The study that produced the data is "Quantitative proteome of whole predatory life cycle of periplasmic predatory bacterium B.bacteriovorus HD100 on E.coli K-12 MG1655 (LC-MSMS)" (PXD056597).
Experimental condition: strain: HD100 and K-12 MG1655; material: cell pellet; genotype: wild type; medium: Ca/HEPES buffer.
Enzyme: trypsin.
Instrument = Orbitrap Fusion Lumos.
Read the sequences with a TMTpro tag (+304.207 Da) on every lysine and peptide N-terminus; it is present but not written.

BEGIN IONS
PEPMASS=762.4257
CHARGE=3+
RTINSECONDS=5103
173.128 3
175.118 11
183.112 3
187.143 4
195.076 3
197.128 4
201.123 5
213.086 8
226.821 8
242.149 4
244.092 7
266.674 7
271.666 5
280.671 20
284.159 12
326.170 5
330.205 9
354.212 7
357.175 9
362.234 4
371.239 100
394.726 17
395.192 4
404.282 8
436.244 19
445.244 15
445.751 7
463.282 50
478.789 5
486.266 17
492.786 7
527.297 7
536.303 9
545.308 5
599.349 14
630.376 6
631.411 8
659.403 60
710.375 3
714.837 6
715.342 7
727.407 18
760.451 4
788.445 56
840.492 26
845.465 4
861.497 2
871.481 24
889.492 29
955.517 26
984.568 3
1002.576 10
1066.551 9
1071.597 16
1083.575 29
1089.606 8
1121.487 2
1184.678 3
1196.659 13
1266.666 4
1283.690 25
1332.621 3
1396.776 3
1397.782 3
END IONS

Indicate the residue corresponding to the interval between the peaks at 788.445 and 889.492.
The residue matching the gap of 101.047 is threonine (T), residue mass 101.048.

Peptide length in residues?
Its length is 18 residues.

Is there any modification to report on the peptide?
Negative.

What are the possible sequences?
GTPVETLSLQDLQLDPVR, 99%

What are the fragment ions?
y1	175.118
y3	371.239
y4	486.266
y5	599.349
y6	727.407
y7	840.492
y8	955.517
y9	1083.575
y10	1196.659
y11	1283.690
y12	1396.776
b1	362.234
b2	463.282
b4	659.403
b5	788.445
b6	889.492
b7	1002.576
b8	1089.606
y3-NH3	354.212
y6-NH3	710.375
y9-NH3	1066.551
y11-NH3	1266.666
b6-H2O	871.481
b7-H2O	984.568
b8-H2O	1071.597
b9-H2O	1184.678
a4	631.411
a5	760.451
a6	861.497
LS-CO internal	173.128
LS-H2O internal	183.112
PV internal	197.128
LS internal	201.123
DP internal	213.086
LQ internal	242.149
QD internal	244.092
PVE internal	326.170
LQD internal	357.175
y12 13C	1397.782